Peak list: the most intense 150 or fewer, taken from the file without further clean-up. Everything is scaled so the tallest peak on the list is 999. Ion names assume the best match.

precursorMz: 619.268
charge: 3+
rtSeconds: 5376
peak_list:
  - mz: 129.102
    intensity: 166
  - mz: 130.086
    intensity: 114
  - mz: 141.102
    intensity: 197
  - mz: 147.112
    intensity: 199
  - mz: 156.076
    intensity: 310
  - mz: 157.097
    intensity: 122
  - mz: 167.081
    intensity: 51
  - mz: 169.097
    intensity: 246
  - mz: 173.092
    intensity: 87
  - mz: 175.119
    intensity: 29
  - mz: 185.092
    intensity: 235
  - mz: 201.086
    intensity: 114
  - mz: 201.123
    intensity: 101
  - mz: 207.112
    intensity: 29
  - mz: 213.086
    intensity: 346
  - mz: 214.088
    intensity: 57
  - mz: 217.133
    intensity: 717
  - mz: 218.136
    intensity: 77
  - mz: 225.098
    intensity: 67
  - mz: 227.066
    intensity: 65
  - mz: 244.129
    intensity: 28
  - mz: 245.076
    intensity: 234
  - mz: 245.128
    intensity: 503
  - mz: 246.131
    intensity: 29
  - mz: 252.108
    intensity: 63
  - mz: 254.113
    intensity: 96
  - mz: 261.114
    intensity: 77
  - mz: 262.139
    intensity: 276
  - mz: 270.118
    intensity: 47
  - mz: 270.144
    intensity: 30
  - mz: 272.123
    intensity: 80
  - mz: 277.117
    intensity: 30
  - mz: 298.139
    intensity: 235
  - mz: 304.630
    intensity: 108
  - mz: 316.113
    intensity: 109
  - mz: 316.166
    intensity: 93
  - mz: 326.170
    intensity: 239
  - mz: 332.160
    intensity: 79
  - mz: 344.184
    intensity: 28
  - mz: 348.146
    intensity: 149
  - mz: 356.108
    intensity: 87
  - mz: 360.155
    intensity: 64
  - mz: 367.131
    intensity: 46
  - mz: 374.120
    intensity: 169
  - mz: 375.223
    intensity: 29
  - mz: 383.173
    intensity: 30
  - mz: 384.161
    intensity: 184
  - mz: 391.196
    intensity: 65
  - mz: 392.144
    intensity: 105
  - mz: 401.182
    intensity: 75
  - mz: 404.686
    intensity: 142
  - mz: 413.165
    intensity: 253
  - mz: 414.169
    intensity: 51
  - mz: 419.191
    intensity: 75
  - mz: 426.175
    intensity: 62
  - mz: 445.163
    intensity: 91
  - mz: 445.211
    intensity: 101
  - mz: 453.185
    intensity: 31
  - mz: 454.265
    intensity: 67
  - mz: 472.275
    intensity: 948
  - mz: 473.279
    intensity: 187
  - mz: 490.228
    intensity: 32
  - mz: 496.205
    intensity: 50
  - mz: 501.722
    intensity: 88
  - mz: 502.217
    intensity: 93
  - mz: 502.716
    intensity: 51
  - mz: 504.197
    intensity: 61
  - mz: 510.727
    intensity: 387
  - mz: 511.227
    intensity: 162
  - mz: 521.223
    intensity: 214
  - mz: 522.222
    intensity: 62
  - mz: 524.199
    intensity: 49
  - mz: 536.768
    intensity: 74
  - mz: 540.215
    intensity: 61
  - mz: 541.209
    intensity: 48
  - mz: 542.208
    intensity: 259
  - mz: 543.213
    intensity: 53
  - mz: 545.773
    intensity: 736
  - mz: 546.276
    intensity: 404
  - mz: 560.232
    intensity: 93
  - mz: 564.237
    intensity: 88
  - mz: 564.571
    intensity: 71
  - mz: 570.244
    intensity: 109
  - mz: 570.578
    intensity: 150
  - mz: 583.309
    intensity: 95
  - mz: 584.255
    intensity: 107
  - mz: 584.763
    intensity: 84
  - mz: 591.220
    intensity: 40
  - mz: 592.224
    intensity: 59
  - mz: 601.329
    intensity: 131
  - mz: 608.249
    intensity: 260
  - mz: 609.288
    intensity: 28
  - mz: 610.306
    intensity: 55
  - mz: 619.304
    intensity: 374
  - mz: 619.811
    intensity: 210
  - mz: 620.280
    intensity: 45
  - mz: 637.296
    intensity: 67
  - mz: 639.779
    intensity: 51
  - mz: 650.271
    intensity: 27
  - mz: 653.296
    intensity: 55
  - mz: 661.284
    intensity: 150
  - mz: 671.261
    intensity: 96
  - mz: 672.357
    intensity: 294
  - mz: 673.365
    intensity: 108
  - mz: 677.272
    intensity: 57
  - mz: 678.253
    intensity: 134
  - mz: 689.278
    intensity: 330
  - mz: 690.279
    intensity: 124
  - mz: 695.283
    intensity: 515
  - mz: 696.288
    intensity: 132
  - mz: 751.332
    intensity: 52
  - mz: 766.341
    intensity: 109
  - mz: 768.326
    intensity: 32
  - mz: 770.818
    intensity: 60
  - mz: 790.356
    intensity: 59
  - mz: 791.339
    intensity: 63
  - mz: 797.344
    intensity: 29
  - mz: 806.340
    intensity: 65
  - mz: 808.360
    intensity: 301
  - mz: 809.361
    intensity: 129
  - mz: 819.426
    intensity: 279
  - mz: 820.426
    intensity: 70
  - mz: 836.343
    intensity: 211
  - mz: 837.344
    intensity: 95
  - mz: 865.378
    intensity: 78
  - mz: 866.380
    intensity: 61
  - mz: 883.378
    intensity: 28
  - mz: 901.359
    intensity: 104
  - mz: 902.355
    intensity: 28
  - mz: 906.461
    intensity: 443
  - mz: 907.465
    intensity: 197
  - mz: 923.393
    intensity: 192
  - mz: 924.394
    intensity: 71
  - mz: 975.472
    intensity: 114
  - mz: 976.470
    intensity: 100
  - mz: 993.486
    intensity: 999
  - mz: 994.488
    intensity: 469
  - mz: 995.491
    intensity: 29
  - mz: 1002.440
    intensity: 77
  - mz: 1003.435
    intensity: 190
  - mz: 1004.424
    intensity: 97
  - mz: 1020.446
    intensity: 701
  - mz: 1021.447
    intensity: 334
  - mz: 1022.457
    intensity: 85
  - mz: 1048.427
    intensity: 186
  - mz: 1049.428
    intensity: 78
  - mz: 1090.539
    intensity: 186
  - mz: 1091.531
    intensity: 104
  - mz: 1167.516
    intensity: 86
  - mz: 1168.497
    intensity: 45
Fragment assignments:
mz,ion
141.102,int(PA-CO)
156.076,y1
169.097,int(PA)
173.092,int(AE-CO)
185.092,int(PD-CO)
201.086,int(AE)
201.123,int(LS)
213.086,int(PD)
214.088,int(PD) isotope
217.133,a2
218.136,a2 isotope
225.098,int(SH)
227.066,int(ED-H2O)
245.076,int(ED)
245.128,b2
246.131,b2 isotope
252.108,y2-H2O
261.114,y4++
270.118,y2
277.117,int(EF)
298.139,int(PAE)
304.630,y5++
316.113,int(AED)
316.166,b3
326.170,int(PDL)
348.146,y6++
356.108,int(EDE-H2O)
360.155,int(FPD)
367.131,y3-NH3
374.120,int(EDE)
384.161,y3
392.144,int(DEF)
404.686,y7++
413.165,int(PAED)
414.169,int(PAED) isotope
426.175,int(SSHN)
445.211,b4
453.185,int(SHNN)
501.722,y9-H2O++
502.217,y9-NH3++
502.716,y9-NH3++ isotope
504.197,y4-NH3
510.727,y9++
511.227,y9++ isotope
521.223,y4
522.222,y4 isotope
542.208,int(PAEDE)
543.213,int(PAEDE) isotope
560.232,b5
570.244,y15+++
570.578,y15+++ isotope
584.255,y10++
591.220,y5-NH3
608.249,y5
637.296,int(PDLSSH)
639.779,y11-H2O++
661.284,a6
671.261,b6-H2O
677.272,y6-H2O
678.253,y6-NH3
689.278,b6
690.279,b6 isotope
695.283,y6
696.288,y6 isotope
770.818,y13++
790.356,y7-H2O
791.339,y7-NH3
806.340,y14++
808.360,y7
809.361,y7 isotope
836.343,b7
837.344,b7 isotope
923.393,y8
924.394,y8 isotope
1002.440,y9-H2O
1020.446,y9
1021.447,y9 isotope
1022.457,y9 2nd isotope
1048.427,b9
1049.428,b9 isotope
1167.516,y10
Sequences that fit: {"FPAEDEFPDLSSHNNH": 0.98}
Chemical formula: C81H110N22O29 | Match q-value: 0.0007 | Observed mass: 1854.782 Da

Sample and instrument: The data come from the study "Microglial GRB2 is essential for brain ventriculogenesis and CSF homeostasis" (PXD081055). In terms of species, the sample is from Mus musculus. The study asks how loss of the adaptor protein GRB2 in microglia affects brain development and cerebrospinal fluid homeostasis. Whole brains from control (Grb2 fl/fl) mice and hydrocephalic mice with microglia-specific Grb2 deletion (Cx3cr1-Cre Grb2 fl/fl) were compared by label-free proteomics. Conditions of this sample: material: whole brain; genotype: wild type (Grb2 fl/fl control). The sample was digested using trypsin. Instrument = Q Exactive Plus; fragmentation = HCD.